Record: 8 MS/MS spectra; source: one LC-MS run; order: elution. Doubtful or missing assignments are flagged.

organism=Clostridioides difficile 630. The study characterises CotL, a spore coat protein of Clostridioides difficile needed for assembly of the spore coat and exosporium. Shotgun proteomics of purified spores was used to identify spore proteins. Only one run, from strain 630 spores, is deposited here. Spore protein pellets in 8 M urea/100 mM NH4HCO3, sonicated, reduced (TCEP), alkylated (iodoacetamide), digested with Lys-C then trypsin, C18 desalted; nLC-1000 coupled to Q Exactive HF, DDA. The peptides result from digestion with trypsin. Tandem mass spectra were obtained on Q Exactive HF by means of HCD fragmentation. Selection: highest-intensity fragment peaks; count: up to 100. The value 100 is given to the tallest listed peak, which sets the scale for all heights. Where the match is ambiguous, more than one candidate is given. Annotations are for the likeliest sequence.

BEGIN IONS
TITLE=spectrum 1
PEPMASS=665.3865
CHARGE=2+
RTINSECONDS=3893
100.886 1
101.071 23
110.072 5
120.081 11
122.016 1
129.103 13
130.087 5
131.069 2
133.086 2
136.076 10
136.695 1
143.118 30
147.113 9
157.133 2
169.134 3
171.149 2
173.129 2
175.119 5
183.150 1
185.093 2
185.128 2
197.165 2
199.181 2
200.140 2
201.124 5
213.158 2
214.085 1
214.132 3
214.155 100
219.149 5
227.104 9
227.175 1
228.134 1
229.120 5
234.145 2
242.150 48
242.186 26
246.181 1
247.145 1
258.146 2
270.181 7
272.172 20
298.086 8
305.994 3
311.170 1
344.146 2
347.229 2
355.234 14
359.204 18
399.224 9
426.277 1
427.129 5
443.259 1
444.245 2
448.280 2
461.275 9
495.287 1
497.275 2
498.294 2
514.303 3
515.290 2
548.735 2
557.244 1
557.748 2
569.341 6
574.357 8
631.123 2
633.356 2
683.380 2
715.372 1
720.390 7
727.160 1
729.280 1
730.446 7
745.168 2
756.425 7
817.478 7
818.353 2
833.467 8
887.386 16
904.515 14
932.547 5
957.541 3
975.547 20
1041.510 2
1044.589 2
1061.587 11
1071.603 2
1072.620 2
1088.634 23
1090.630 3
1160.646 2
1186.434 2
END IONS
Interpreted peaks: 147.113 [y1 +K] | 246.181 [y2 +V] | 347.229 [y3 +T] | 461.275 [y4 +N] | 574.357 [y5 +L] | 730.446 [y7 +GV] | 817.478 [y8 +S] | 904.515 [y9 +S] | 975.547 [y10 +A] | 1088.634 [y11 +L] | 242.150 [b2 +[Carbamidomethyl]-AL] | 355.234 [b3 +L] | 756.425 [b8] | 129.103 [y1-H2O] | 130.087 [y1-NH3] | 443.259 [y4-H2O] | 444.245 [y4-NH3] | 957.541 [y10-H2O] | 1071.603 [y11-NH3] | 101.071 [a1] | 214.155 [a2] | 157.133 [int(LA-CO)] | 173.129 [int(TV-CO)] | 185.128 [int(LA)] | 199.181 [int(LL-CO)] | 200.140 [int(LN-CO)] | 201.124 [int(TV)] | 213.158 [int(VL)] | 227.175 [int(LL)] | 228.134 [int(LN)] | 270.181 [int(GVL)]
Call: [Carbamidomethyl]-ALLASSGVLNTVK
P(correct): 70%
Runners-up: anything else, probability 30%

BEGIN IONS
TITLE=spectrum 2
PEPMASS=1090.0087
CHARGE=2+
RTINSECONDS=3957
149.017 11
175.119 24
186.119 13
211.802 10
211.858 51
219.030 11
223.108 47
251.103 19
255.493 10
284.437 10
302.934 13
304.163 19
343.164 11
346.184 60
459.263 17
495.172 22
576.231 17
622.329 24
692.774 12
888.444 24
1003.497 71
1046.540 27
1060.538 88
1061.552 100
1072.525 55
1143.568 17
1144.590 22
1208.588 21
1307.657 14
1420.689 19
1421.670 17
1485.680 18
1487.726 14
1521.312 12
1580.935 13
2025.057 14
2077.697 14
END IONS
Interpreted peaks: 175.119 [y1 +R] | 346.184 [y3 +GN] | 459.263 [y4 +I] | 622.329 [y5 +Y] | 1485.680 [y12] | 251.103 [b2 +SY] | 495.172 [b4 +ED] | 576.231 [b5-H2O] | 223.108 [a2] | 343.164 [int(N[Deamidated]QV)]
Call: SYEDVVNYM[Oxidation]PN[Deamidated]QVYIGNR picked at isotope +1
P(correct): 60%
Runners-up: SYEDVVNYM[Oxidation]PNQ[Deamidated]VYIGNR picked at isotope +1, probability 15%; SYEDVVNYM[Oxidation]PNQVYIGNR picked at isotope +2, probability 10%; SYEDVVN[Deamidated]YM[Oxidation]PNQVYIGNR picked at isotope +1, probability 5%
From protein: Glycine reductase complex component C subunit beta (Protein PC beta) (grdC, Q185M4)
Position in protein: 49-66

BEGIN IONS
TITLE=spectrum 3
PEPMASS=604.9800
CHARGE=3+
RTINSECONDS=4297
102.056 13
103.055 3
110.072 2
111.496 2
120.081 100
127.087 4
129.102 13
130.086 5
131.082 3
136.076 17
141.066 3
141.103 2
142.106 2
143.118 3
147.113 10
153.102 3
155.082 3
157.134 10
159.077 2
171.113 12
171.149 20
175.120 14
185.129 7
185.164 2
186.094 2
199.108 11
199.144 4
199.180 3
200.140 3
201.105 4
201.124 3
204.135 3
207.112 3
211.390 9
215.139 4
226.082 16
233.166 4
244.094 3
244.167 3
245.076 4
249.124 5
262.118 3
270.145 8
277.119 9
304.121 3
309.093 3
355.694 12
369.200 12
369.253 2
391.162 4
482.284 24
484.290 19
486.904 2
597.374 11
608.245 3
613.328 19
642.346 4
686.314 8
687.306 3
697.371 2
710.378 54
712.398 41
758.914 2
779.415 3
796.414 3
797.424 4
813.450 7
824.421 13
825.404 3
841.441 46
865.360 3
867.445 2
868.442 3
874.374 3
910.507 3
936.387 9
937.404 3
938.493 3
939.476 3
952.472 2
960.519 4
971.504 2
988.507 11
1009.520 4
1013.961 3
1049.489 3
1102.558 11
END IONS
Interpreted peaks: 175.120 [y1 +R] | 369.200 [y3 +GH] | 482.284 [y4 +L] | 613.328 [y5 +M] | 710.378 [y6 +P] | 355.694 [y6^2] | 824.421 [y7 +N] | 484.290 [b4] | 597.374 [b5 +L] | 712.398 [b6 +D] | 841.441 [b7 +E] | 988.507 [b8 +F] | 1102.558 [b9 +N] | 127.087 [b2-NH3^2] | 813.450 [a7] | 960.519 [a8] | 143.118 [int(LG-CO)] | 171.113 [int(LG)] | 245.076 [int(DE)] | 249.124 [int(EF-CO)] | 262.118 [int(FN)] | 277.119 [int(EF)] | 391.162 [int(EFN)] | 102.056 [immonium E] | 110.072 [immonium H] | 120.081 [immonium F]
Call: RIVDLDEFNPMLGHR picked at isotope +1
P(correct): 99%
Runners-up: nothing close
Formula: C79H126N24O23S
Bonds covered: 10 of 14
From protein: Pyruvate, phosphate dikinase (ppdK, Q181Z4)
Position in protein: 652-666

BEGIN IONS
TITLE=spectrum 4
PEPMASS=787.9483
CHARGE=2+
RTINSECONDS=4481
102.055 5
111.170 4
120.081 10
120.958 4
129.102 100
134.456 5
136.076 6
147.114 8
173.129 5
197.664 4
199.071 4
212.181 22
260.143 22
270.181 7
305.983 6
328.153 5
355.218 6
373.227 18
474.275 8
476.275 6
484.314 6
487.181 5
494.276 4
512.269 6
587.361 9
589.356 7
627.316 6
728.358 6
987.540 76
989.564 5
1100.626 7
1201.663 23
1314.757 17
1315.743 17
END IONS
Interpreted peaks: 147.114 [y1 +K] | 476.275 [y4 +DTL] | 589.356 [y5 +I] | 987.540 [y9] | 494.276 [y9^2] | 1100.626 [y10 +L] | 1201.663 [y11 +T] | 1314.757 [y12 +I] | 260.143 [b2 +MK] | 373.227 [b3 +I] | 474.275 [b4 +T] | 587.361 [b5 +L] | 129.102 [y1-H2O] | 355.218 [b3-H2O] | 328.153 [int(PET)] | 102.055 [immonium E]
Call: MKITLPETAIDTLK picked at isotope +1
P(correct): 99%
Runners-up: nothing close
Formula: C70H124N16O22S
Bonds covered: 7 of 13
From protein: Uncharacterized protein (CD630_19430, Q187Q3)
Position in protein: 1-14

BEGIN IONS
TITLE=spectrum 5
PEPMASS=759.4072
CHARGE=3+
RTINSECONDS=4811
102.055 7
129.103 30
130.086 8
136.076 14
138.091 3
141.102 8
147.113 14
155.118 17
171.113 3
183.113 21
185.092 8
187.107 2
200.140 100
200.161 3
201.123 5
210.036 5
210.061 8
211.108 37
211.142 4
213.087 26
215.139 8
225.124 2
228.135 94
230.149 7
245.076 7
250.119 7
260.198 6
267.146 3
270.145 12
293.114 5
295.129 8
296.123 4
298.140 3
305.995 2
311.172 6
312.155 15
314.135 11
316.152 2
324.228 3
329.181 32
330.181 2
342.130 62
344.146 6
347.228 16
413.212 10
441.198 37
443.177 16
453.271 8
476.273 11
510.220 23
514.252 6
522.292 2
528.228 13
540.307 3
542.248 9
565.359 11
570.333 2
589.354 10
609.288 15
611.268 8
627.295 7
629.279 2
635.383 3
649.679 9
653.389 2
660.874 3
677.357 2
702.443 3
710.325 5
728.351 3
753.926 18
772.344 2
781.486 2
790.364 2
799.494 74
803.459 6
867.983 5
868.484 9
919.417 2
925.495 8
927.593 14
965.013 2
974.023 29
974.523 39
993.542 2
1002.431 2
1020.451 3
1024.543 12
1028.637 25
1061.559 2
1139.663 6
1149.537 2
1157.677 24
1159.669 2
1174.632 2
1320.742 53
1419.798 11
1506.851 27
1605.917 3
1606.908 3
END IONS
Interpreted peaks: 147.113 [y1 +K] | 260.198 [y2 +I] | 347.228 [y3 +S] | 476.273 [y4 +E] | 589.354 [y5 +L] | 702.443 [y6 +L] | 799.494 [y7 +P] | 927.593 [y8 +K] | 1028.637 [y9 +T] | 1157.677 [y10 +E] | 1320.742 [y11 +Y] | 660.874 [y11^2] | 1419.798 [y12 +V] | 1506.851 [y13 +S] | 753.926 [y13^2] | 1605.917 [y14 +V] | 803.459 [y14^2] | 867.983 [y15^2 +E] | 925.495 [y16^2 +D] | 974.023 [y17^2 +P] | 649.679 [y17^3] | 1024.543 [y18^2 +T] | 228.135 [b2 +NL] | 329.181 [b3 +T] | 129.103 [y1-H2O] | 130.086 [y1-NH3] | 781.486 [y7-H2O] | 1139.663 [y10-H2O] | 570.333 [y10-H2O^2] | 211.108 [b2-NH3] | 311.172 [b3-H2O] | 312.155 [b3-NH3] | 200.140 [a2] | 183.113 [int(SI-H2O)] | 185.092 [int(PD-CO)] | 187.107 [int(VS)] | 201.123 [int(SI)] | 211.142 [int(PL)] | 213.087 [int(PD)] | 215.139 [int(LT)] | 230.149 [int(TK)] | 245.076 [int(DE)] | 293.114 [int(YE)] | 296.123 [int(TPD-H2O)] | 298.140 [int(EVS-H2O)] | 314.135 [int(TPD)] | 316.152 [int(EVS)] | 324.228 [int(PLL)] | 342.130 [int(PDE)] | 344.146 [int(DEV)] | 441.198 [int(PDEV)] | 443.177 [int(TPDE)] | 453.271 [int(PLLE)] | 528.228 [int(PDEVS)] | 540.307 [int(PLLES)] | 627.295 [int(PDEVSV)] | 653.389 [int(PLLESI)] | 102.055 [immonium E] | 136.076 [immonium Y] | 868.484 [y15^2 13C] | 974.523 [y17^2 13C] | 1606.908 [y14 13C]
Call: NLTPDEVSVYETKPLLESIK picked at isotope +1
P(correct): 99%
Runners-up: nothing close
Formula: C102H167N23O35
Bonds covered: 18 of 19
From protein: Glycine reductase complex component B subunits alpha and beta (Selenoprotein PB alpha/beta) (grdE, Q185M5)
Position in protein: 170-189

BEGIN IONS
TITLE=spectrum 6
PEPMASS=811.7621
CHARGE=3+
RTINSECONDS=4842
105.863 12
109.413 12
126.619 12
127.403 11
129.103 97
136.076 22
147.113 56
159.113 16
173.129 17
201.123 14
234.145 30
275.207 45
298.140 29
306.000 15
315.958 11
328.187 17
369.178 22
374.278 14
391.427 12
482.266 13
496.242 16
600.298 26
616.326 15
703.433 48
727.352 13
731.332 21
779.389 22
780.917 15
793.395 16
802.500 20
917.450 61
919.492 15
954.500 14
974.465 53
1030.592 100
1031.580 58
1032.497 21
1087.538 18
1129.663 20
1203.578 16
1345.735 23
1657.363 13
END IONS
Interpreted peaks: 147.113 [y1 +K] | 275.207 [y2 +K] | 374.278 [y3 +V] | 703.433 [y6 +ESL] | 802.500 [y7 +V] | 1030.592 [y9 +NN] | 1129.663 [y10 +V] | 1345.735 [y12 +DT] | 600.298 [b5] | 731.332 [b6 +M] | 917.450 [b8 +SV] | 974.465 [b9 +G] | 1087.538 [b10 +L] | 129.103 [y1-H2O] | 173.129 [int(TV-CO)] | 201.123 [int(TV)]
Call: KENEVMSVGLDTVNNVESLVKK picked at isotope +1
P(correct): 99%
Runners-up: nothing close
Formula: C103H178N28O37S
Bonds covered: 12 of 21

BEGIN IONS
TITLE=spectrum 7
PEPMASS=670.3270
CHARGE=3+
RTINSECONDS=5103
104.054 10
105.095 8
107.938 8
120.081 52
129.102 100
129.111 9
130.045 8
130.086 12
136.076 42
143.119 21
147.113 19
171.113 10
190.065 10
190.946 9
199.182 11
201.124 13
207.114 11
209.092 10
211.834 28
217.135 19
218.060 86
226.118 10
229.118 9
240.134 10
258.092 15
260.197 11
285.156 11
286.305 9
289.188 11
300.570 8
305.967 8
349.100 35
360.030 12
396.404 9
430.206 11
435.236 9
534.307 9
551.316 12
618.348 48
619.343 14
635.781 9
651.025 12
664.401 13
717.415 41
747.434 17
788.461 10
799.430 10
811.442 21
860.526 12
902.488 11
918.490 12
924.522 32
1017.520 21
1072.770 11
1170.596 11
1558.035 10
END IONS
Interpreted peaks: 147.113 [y1 +K] | 289.188 [y3 +AA] | 618.348 [y6 +SLE] | 717.415 [y7 +V] | 788.461 [y8 +A] | 902.488 [y9 +N] | 1017.520 [y10 +D] | 218.060 [b2 +GC[Carbamidomethyl]] | 349.100 [b3 +M] | 129.102 [y1-H2O] | 130.086 [y1-NH3] | 201.124 [y2-NH3] | 190.065 [a2] | 285.156 [int(NAV)] | 104.054 [immonium M] | 120.081 [immonium F]
Call: GC[Carbamidomethyl]MVGGPFAIDNAVSLEAAK picked at isotope +2
P(correct): 90%
Runners-up: nothing close
Formula: C86H139N23O28S2
Bonds covered: 9 of 19
From protein: Phosphate butyryltransferase (ptb, Q18CK4)
Position in protein: 206-225

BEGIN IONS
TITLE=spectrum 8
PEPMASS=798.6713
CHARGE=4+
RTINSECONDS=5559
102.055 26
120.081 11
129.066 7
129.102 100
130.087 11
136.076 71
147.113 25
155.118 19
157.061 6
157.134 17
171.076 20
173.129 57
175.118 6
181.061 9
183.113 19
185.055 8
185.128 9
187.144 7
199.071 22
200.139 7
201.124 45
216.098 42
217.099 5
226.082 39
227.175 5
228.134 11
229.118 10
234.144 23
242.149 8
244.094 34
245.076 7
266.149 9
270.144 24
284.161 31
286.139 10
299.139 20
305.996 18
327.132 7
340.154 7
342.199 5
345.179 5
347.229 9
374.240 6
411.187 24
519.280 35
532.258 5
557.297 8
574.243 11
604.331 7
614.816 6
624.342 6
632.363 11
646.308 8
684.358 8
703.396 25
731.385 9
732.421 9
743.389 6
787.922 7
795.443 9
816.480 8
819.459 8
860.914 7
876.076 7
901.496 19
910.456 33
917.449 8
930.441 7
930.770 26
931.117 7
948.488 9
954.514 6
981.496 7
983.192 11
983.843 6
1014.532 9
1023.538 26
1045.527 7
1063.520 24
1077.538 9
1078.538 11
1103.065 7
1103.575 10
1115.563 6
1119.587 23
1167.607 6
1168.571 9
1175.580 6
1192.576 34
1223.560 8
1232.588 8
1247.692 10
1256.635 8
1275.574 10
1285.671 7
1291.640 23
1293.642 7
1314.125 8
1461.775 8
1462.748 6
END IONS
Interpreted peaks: 147.113 [y1 +K] | 234.144 [y2 +S] | 347.229 [y3 +I] | 519.280 [y5 +GD] | 632.363 [y6 +L] | 703.396 [y7 +A] | 816.480 [y8 +L] | 1119.587 [y11 +DTS] | 1247.692 [y12 +K] | 624.342 [y12^2] | 1461.775 [y14 +DV] | 731.385 [y14^2] | 787.922 [y15^2 +I] | 901.496 [y17^2 +NL] | 244.094 [b2 +NE] | 129.102 [y1-H2O] | 130.087 [y1-NH3] | 226.082 [b2-H2O] | 216.098 [a2] | 242.149 [int(ALG)] | 286.139 [int(LGD)] | 342.199 [int(LID)] | 345.179 [int(KDT)] | 102.055 [immonium E]
Call: NESNGIKLESSDINLIDVKDTSLALGDISK picked at isotope +3
P(correct): 60%
Runners-up: NESN[Deamidated]GIKLESSDINLIDVKDTSLALGDISK picked at isotope +2, probability 25%; anything else, probability 15%
From protein: UDP-N-acetylmuramoyl-tripeptide--D-alanyl-D-alanine ligase (murF, Q182Y9)
Position in protein: 70-99